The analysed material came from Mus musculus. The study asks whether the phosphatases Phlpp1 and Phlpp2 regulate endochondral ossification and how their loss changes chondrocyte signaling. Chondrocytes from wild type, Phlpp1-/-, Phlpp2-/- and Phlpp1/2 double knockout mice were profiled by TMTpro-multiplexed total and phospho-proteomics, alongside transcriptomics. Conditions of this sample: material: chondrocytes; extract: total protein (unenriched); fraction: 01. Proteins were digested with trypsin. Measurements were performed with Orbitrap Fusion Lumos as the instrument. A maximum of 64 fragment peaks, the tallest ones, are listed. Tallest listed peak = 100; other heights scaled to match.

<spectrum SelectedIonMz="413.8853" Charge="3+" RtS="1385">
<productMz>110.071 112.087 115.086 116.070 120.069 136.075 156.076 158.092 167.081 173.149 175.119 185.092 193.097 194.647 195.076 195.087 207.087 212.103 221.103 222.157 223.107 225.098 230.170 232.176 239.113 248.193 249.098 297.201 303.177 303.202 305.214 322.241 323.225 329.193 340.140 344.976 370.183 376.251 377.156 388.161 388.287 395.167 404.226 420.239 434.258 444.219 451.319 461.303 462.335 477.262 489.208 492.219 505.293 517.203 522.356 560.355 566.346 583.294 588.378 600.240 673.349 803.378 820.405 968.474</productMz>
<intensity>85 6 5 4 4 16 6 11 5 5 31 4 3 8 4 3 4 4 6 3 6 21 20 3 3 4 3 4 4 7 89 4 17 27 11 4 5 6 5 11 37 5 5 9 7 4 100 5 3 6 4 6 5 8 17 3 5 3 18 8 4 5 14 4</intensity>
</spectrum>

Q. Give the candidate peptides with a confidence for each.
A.
#1 [TMTpro]-DGYRDGPR (confidence 99%)

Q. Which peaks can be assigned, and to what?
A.
whole tag: 305.214
y1+: 175.119
y3+: 329.193
immonium Y: 136.075
y7+: 820.405
y1-NH3+: 158.092
b1+: 420.239
b2+: 477.262
immonium R-NH3: 112.087
y7-NH3+: 803.378
y4+: 444.219
b6+: 968.474
y5-NH3+: 583.294

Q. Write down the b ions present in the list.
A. b1, b2 and b6.

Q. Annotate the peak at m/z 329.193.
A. m/z 329.193 is identified as y3+, representing the last 3 residues (GPR), charge 1+.

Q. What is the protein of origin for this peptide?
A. Eukaryotic translation initiation factor 4B (Eif4b, Q8BGD9), residues 239 to 246.